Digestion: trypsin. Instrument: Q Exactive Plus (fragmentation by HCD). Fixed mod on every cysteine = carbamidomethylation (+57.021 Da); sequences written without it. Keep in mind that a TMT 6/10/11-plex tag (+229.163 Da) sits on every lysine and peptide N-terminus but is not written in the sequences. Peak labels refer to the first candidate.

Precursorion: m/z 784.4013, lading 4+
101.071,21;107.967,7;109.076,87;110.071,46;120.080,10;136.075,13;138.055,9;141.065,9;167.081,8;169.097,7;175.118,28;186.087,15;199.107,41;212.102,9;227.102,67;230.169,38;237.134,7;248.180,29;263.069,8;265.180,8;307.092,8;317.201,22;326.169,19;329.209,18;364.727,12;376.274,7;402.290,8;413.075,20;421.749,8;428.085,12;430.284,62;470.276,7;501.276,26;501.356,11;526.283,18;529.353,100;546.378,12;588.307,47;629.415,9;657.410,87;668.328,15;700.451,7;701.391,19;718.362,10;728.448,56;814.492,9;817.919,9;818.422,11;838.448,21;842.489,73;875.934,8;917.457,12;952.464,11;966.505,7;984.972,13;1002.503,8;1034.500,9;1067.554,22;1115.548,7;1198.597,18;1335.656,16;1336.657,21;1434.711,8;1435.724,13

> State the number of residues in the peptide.
Number of residues: 26.

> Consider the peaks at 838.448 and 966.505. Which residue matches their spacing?
That is a gap of 128.057, so it matches glutamine (Q) (residue mass 128.059).

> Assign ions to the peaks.
y1+ (175.118), y4+ (501.276), y5+ (588.307), y6+ (701.391), y7+ (838.448), y8+ (966.505), y9+ (1067.554), y10+ (1198.597), y11+ (1335.656), y11++ (668.328), y12+ (1434.711), y14++ (817.919), b1+ (317.201), b2+ (430.284), b3+ (529.353), b4+ (657.410), b5+ (728.448), b6+ (842.489), a2+ (402.290), a3+ (501.356), a4+ (629.415), a5+ (700.451), a6+ (814.492), int AN (186.087), int PT (199.107), int NP (212.102), int PE (227.102), int VH (237.134), int M[Oxidation]D (263.069), int PEV (326.169), imm. Q (101.071), imm. H (110.071), cleaved tag (230.169), y14++ M+1 (818.422), y11+ M+1 (1336.657), y12+ M+1 (1435.724)

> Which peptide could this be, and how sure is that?
SLVQANPEVAM[Oxidation]DSIVHMTQHISPTQR [0.99]

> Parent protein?
Acetyl-CoA carboxylase 1 (Acaca, Q5SWU9), residues 2305 to 2330.

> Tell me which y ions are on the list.
y1, y4, y5, y6, y7, y8, y9, y10, y11, y12 and y14.

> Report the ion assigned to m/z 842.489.
m/z 842.489 = b6+; the first 6 residues (SLVQAN), charge 1+.